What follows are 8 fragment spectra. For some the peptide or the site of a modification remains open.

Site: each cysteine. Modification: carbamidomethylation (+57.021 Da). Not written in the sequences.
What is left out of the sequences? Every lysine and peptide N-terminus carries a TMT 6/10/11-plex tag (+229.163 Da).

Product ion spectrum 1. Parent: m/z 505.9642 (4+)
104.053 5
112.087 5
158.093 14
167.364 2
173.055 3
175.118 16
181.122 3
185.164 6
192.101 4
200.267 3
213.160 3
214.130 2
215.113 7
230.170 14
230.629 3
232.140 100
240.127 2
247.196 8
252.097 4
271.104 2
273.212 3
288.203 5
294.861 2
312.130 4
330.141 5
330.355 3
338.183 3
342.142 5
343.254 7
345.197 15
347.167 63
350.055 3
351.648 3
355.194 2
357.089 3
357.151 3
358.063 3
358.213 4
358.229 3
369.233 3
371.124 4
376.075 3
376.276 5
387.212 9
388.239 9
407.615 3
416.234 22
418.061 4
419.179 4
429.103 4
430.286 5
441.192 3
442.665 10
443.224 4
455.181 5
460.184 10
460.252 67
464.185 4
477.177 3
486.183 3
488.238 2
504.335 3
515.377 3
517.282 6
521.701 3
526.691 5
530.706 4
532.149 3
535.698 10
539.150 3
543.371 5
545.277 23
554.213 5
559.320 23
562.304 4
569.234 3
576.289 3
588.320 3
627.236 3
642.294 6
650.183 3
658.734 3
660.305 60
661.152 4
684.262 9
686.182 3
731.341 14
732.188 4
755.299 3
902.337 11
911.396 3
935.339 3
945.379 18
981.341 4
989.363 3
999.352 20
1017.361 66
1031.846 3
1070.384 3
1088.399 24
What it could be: {"DAEDAM[Oxidation]DAMDGAVLDGR, carrying an aluminium ion in place of three protons (+23.958 Da) at an undetermined site": 0.90}
Peaks accounted for: y1 at 175.12, y2 at 232.14, y3 at 347.17, y4 at 460.25, y4 2+ at 230.63, y5 at 559.32, b1 at 345.20, b2 at 416.23, b3 at 545.28, b4 at 684.26, b5 at 755.30, b6 at 902.34, b7 at 1017.36, b8 at 1088.40, y1-NH3 at 158.09, y2-H2O at 214.13, y2-NH3 at 215.11, y3-NH3 at 330.14, y4-NH3 at 443.22, b7-H2O at 999.35, b8-H2O at 1070.38, a2 at 388.24, a3 at 517.28, a7 at 989.36, int DG at 173.06, int VL-CO at 185.16, int VL at 213.16, int D[Cation:Al]AM[Oxidation] at 358.06, imm(M) at 104.05, imm(R-NH3) at 112.09, tag ion at 230.17

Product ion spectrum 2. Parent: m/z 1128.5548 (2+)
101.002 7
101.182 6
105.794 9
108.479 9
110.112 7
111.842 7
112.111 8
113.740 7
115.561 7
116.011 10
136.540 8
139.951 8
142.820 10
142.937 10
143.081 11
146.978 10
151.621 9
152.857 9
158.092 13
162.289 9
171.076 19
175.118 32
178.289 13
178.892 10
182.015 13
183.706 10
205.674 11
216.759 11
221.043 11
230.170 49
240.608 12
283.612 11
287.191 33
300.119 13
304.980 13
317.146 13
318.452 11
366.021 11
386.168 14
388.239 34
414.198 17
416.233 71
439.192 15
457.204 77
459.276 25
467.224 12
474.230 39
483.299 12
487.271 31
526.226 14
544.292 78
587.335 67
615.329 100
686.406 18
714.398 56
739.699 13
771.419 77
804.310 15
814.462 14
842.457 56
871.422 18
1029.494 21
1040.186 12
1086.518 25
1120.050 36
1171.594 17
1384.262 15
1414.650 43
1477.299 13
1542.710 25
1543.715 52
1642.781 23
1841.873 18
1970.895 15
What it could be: {"GEAGAVGAP[Oxidation]GSAGASGP[Oxidation]GGLP[Oxidation]GER": 0.70}
Peaks accounted for: y1 at 175.12, y4 at 474.23, y9 at 871.42, y11 at 1029.49, y12 at 1086.52, y16 at 1414.65, y18 at 1542.71, b1 at 287.19, b2 at 416.23, b3 at 487.27, b4 at 544.29, b5 at 615.33, b6 at 714.40, b7 at 771.42, b8 at 842.46, y1-NH3 at 158.09, y4-NH3 at 457.20, a2 at 388.24, a3 at 459.28, a5 at 587.34, a6 at 686.41, a8 at 814.46, precursor-NH3 2+ at 1120.05, int P[Oxidation]G-CO at 143.08, int P[Oxidation]G at 171.08, int P[Oxidation]GE at 300.12, int P[Oxidation]GSAG at 386.17, tag ion at 230.17

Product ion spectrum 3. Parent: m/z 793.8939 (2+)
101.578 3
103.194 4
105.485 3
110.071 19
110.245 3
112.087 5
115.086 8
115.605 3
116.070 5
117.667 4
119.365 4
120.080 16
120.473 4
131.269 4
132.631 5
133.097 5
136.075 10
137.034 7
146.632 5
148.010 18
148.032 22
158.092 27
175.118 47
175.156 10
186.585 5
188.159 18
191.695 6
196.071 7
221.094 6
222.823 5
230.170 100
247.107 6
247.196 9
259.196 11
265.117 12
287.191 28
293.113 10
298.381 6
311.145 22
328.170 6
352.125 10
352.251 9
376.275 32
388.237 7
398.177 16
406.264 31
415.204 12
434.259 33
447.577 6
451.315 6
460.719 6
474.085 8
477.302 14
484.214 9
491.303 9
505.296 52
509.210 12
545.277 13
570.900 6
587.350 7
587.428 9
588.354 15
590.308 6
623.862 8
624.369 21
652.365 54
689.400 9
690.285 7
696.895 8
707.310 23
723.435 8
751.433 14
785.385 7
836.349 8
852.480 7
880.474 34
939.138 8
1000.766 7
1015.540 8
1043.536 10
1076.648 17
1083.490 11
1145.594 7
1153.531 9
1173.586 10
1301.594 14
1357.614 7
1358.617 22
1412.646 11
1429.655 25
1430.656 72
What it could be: {"GFAFVEYESH[Oxidation]R": 0.90}
Mods: oxidation on H10
Monoisotopic mass: 1585.7728 Da
Peaks accounted for: y1 at 175.12, y2 at 328.17, y3 at 415.20, y5 at 707.31, y6 at 836.35, y9 at 1153.53, b1 at 287.19, b2 at 434.26, b3 at 505.30, b4 at 652.37, b5 at 751.43, b6 at 880.47, b7 at 1043.54, y1-NH3 at 158.09, y2-NH3 at 311.15, y3-NH3 at 398.18, y5-NH3 at 690.29, a1 at 259.20, a2 at 406.26, a3 at 477.30, a4 at 624.37, a5 at 723.44, a6 at 852.48, a7 at 1015.54, precursor-NH3 2+ at 785.39, int EY-CO at 265.12, int EY at 293.11, imm(H) at 110.07, imm(R-NH3) at 112.09, imm(F) at 120.08, imm(Y) at 136.08, tag ion at 230.17

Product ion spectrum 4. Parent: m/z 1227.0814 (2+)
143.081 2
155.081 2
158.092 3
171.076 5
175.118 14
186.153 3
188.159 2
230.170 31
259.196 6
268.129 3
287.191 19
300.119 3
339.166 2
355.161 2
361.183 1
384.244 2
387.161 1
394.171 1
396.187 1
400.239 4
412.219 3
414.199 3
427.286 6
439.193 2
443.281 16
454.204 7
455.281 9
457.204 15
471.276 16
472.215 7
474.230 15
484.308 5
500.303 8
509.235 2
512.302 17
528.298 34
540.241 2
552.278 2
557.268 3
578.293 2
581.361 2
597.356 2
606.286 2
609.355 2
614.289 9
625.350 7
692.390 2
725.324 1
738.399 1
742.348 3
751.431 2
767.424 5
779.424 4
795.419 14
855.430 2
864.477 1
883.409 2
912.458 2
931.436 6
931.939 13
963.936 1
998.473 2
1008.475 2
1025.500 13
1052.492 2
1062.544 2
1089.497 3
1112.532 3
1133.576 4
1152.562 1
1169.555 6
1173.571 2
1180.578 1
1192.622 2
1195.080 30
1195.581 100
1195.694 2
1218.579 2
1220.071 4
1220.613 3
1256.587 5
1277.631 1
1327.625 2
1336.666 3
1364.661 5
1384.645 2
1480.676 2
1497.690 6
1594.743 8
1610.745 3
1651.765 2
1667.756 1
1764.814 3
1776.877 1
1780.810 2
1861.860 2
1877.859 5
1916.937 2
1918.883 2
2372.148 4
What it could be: {"GPAGP[Oxidation]P[Oxidation]GPP[Oxidation]GASGSP[Oxidation]GLQGM[Oxidation]P[Oxidation]GER": 0.35, "GP[Oxidation]AGPP[Oxidation]GPP[Oxidation]GASGSP[Oxidation]GLQGM[Oxidation]P[Oxidation]GER": 0.30}
The doubt is over which residue is modified.
Peaks accounted for (first sequence): y1 at 175.12, y3 at 361.18, y4 at 474.23, y10 at 1089.50, b1 at 287.19, b2 at 384.24, b3 at 455.28, b4 at 512.30, b5 at 625.35, b6 at 738.40, b7 at 795.42, b10 at 1062.54, b11 at 1133.58, b12 at 1220.61, b13 at 1277.63, b14 at 1364.66, y1-NH3 at 158.09, y4-NH3 at 457.20, y5-CH4SO at 557.27, y6-CH4SO at 614.29, y7-CH4SO at 742.35, y8-CH4SO at 855.43, y9-CH4SO at 912.46, y10-CH4SO at 1025.50, y11-CH4SO at 1112.53, y12-CH4SO at 1169.56, y13-CH4SO at 1256.59, y14-CH4SO at 1327.63, y15-CH4SO at 1384.65, y16-CH4SO at 1497.69, y17-CH4SO at 1594.74, y18-CH4SO at 1651.77, y19-CH4SO at 1764.81, y20-CH4SO at 1877.86, a1 at 259.20, a3 at 427.29, a4 at 484.31, a5 at 597.36, a7 at 767.42, a12 at 1192.62, a14 at 1336.67, precursor-CH4SO 2+ at 1195.08, int P[Oxidation]GP at 268.13, int P[Oxidation]GE at 300.12, int PAGP[Oxidation] at 339.17, int AGP[Oxidation]P[Oxidation] at 355.16, int P[Oxidation]GLQ at 412.22, int PAGP[Oxidation]P[Oxidation]G at 509.24, tag ion at 230.17

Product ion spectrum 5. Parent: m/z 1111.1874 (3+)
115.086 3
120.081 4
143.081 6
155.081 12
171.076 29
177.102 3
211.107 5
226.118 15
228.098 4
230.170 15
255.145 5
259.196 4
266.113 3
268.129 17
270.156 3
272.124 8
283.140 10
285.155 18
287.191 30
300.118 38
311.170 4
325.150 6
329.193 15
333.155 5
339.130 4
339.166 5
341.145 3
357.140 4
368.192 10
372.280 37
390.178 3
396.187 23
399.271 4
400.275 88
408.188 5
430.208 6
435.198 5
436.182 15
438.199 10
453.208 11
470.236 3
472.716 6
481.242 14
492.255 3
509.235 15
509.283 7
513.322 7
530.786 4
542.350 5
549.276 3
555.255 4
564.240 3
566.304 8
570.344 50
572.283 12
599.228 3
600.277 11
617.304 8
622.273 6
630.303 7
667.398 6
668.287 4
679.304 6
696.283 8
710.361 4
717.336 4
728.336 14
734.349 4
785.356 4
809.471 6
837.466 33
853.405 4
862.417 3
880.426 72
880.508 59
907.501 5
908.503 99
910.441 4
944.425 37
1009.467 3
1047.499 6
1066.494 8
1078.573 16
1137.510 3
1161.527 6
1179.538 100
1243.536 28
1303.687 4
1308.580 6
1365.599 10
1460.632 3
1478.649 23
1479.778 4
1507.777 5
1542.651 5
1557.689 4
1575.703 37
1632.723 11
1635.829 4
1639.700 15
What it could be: {"GLP[Oxidation]GPP[Oxidation]GAP[Oxidation]GPQGFQGPP[Oxidation]GEP[Oxidation]GEP[Oxidation]GGSGPM[Oxidation]GPR": 0.55, "GLP[Oxidation]GPP[Oxidation]GAP[Oxidation]GPQGFQGPP[Oxidation]GEP[Oxidation]GEP[Oxidation]GGSGP[Oxidation]MGPR": 0.20}
The doubt is over which residue is modified.
Peaks accounted for (first sequence): y3 at 329.19, y6 at 630.30, y7 at 717.34, y10 at 944.43, y10 2+ at 472.72, y13 at 1243.54, y13 2+ at 622.27, y16 at 1542.65, y17 at 1639.70, b1 at 287.19, b2 at 400.28, b3 at 513.32, b4 at 570.34, b5 at 667.40, b7 at 837.47, b8 at 908.50, b10 at 1078.57, b12 at 1303.69, b14 at 1507.78, b15 at 1635.83, y2-NH3 at 255.15, y5-CH4SO at 509.28, y6-CH4SO at 566.30, y8-CH4SO at 710.36, y10-CH4SO at 880.43, y11-CH4SO at 1009.47, y12-CH4SO at 1066.49, y13-CH4SO at 1179.54, y14-CH4SO at 1308.58, y15-CH4SO at 1365.60, y16-CH4SO at 1478.65, y17-CH4SO at 1575.70, y18-CH4SO at 1632.72, a1 at 259.20, a2 at 372.28, a4 at 542.35, a7 at 809.47, a8 at 880.51, a14 at 1479.78, int P[Oxidation]GG at 228.10, int P[Oxidation]GP at 268.13, int GPQ at 283.14, int P[Oxidation]GE at 300.12, int GPP[Oxidation]G at 325.15, int QGF at 333.16, int PP[Oxidation]GA at 339.17, int GEP[Oxidation]G at 357.14, int GFQG at 390.18, int P[Oxidation]GPQ at 396.19, int PQGF at 430.21, int P[Oxidation]GPP[Oxidation]G at 438.20, int P[Oxidation]GPQG at 453.21, int P[Oxidation]GPP[Oxidation]GA at 509.24, int P[Oxidation]GEP[Oxidation]GE at 599.23, int P[Oxidation]GPQGF at 600.28, imm(F) at 120.08, tag ion at 230.17

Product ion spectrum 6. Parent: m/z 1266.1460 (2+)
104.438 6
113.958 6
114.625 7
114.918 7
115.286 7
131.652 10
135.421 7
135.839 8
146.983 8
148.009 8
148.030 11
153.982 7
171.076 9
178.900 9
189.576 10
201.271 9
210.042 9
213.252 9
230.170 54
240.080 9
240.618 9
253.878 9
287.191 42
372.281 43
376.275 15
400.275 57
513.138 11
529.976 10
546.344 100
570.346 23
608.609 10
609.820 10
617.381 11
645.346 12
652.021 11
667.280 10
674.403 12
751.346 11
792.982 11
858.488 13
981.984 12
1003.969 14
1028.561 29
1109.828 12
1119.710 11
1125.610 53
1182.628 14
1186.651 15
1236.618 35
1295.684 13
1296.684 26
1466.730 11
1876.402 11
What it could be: {"GLP[Oxidation]GPP[Oxidation]GNNGNP[Oxidation]GPP[Oxidation]GPSGAP[Oxidation]GK": 0.70}
Peaks accounted for: y1 at 376.28, y3 at 546.34, y4 at 617.38, y5 at 674.40, y7 at 858.49, y9 at 1028.56, y10 at 1125.61, y11 at 1182.63, y12 at 1295.68, y14 at 1466.73, b1 at 287.19, b2 at 400.28, b4 at 570.35, b11 at 1236.62, a2 at 372.28, int P[Oxidation]G at 171.08, tag ion at 230.17

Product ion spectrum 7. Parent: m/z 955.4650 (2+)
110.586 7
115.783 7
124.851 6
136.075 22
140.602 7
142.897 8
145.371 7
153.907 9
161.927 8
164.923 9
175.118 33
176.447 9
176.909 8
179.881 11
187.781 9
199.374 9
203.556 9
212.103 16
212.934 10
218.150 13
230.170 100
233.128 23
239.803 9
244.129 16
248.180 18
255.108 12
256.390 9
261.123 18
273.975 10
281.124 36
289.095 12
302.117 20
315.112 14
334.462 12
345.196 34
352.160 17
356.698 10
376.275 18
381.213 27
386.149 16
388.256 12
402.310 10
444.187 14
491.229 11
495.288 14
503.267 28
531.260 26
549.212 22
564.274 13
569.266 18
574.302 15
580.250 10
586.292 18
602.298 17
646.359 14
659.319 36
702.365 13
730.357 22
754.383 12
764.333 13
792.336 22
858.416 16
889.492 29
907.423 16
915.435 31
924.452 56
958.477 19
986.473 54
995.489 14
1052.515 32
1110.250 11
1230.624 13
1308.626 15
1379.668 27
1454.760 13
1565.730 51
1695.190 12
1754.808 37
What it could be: unknown

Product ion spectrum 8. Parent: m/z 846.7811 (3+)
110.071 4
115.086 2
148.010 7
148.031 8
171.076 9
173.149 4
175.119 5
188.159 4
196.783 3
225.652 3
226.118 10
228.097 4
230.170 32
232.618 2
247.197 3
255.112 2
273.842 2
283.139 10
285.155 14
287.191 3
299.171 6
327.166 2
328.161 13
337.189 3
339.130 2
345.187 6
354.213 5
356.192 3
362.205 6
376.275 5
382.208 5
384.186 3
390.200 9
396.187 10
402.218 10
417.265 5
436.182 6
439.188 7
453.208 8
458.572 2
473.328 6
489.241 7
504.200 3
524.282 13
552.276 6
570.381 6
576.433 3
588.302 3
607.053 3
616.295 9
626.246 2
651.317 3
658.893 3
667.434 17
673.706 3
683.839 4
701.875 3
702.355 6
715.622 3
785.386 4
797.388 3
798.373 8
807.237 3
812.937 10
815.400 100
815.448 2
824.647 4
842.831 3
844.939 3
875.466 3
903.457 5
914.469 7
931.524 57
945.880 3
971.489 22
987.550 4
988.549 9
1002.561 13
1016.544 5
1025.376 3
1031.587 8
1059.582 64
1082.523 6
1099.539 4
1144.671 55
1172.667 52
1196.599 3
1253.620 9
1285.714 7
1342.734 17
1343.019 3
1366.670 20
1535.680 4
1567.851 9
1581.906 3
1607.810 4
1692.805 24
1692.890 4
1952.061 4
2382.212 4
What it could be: {"GDKGDAGLP[Oxidation]GPQGVP[Oxidation]GGVGSP[Oxidation]GR": 0.75}
Peaks accounted for: y1 at 175.12, y3 at 345.19, y5 at 489.24, y8 at 702.36, y9 at 815.40, y10 at 914.47, y11 at 971.49, y12 at 1099.54, y13 at 1196.60, y14 at 1253.62, y15 at 1366.67, y15 2+ at 683.84, y18 at 1607.81, b1 at 287.19, b2 at 402.22, b5 at 931.52, b6 at 1002.56, b7 at 1059.58, b8 at 1172.67, b9 at 1285.71, b10 at 1342.73, b12 at 1567.85, b13 2+ at 812.94, y3-NH3 at 328.16, y9-H2O at 797.39, y9-NH3 at 798.37, y12-NH3 at 1082.52, b18-H2O 2+ at 1016.54, a7 at 1031.59, a8 at 1144.67, int P[Oxidation]G at 171.08, int PQ at 226.12, int P[Oxidation]GG at 228.10, int GPQ at 283.14, int QGV at 285.16, int GVP[Oxidation]G at 327.17, int PQGV at 382.21, int P[Oxidation]GGVG at 384.19, int P[Oxidation]GPQ at 396.19, int P[Oxidation]GPQG at 453.21, int P[Oxidation]GPQGV at 552.28, tag ion at 230.17

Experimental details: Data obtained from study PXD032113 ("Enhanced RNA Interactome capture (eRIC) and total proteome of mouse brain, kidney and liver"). Organism: Mus musculus. Digestion protease: trypsin. The measurements were made on Orbitrap Fusion Lumos.